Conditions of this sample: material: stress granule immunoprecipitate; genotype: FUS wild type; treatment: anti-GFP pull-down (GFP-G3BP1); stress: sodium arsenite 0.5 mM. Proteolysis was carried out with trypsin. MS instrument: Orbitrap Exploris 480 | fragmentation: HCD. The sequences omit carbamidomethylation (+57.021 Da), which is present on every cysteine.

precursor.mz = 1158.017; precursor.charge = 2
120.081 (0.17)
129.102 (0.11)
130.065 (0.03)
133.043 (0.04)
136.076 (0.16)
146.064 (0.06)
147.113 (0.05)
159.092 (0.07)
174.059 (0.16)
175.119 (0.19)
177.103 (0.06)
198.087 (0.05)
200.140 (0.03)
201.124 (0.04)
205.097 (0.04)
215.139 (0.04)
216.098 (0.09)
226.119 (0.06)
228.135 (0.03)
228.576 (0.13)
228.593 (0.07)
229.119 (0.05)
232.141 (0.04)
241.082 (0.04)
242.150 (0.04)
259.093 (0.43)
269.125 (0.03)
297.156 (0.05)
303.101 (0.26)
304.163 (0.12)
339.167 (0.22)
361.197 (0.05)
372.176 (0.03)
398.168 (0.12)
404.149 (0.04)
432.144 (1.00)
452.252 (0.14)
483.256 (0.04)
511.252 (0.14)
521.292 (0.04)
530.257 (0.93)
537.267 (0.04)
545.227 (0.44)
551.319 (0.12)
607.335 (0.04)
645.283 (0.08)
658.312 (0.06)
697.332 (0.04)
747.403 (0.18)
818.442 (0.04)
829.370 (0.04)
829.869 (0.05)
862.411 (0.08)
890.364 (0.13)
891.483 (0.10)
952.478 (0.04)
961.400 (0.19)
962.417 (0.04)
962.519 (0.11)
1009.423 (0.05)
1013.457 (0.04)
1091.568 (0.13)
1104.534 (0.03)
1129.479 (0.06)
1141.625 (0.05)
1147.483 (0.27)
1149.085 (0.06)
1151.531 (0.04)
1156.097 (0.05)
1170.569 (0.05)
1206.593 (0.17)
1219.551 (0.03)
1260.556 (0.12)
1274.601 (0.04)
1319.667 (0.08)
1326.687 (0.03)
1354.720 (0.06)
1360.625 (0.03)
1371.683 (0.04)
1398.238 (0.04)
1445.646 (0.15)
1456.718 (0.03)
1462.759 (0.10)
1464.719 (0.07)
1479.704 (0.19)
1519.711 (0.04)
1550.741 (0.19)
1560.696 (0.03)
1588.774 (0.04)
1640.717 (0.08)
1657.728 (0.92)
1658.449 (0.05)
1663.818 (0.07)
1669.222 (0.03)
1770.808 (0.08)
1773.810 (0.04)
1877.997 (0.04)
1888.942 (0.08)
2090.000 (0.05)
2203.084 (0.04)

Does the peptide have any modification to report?
Yes, as follows: acetylation on the N-terminus.

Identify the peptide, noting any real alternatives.
[+42.0106]-MEELLPDGQIWANMDPEER (near certain)

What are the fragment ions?
175.119: y1
304.163: y2
530.257: y4
645.283: y5
890.364: y7
961.400: y8
1147.483: y9
1260.556: y10
1445.646: y12
1657.728: y14
829.370: y14²⁺
1770.808: y15
174.059: b1
303.101: b2
432.144: b3
545.227: b4
658.312: b5
1129.479: y9-H2O
1640.717: y14-NH3
1151.531: b10-NH3
146.064: a1
404.149: a3
241.082: int EE-H2O
242.150: int QI
259.093: int EE
372.176: int EEL
398.168: int PDGQ
511.252: int PDGQI
697.332: int PDGQIW
159.092: immonium W
829.869: y14²⁺ iso1

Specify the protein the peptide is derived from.
Centriolar and ciliogenesis-associated protein HYLS1 (HYLS1, Q96M11), residues 1 to 19.

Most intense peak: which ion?
The peak at m/z 432.144 is assigned to b3, which represents the first 3 residues (MEE), charge 1+.

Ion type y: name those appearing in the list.
y1, y2, y4, y5, y7, y8, y9, y10, y12, y14 and y15.

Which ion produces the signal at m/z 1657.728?
The peak at m/z 1657.728 is y14: the last 14 residues (PDGQIWANMDPEER), charge 1+.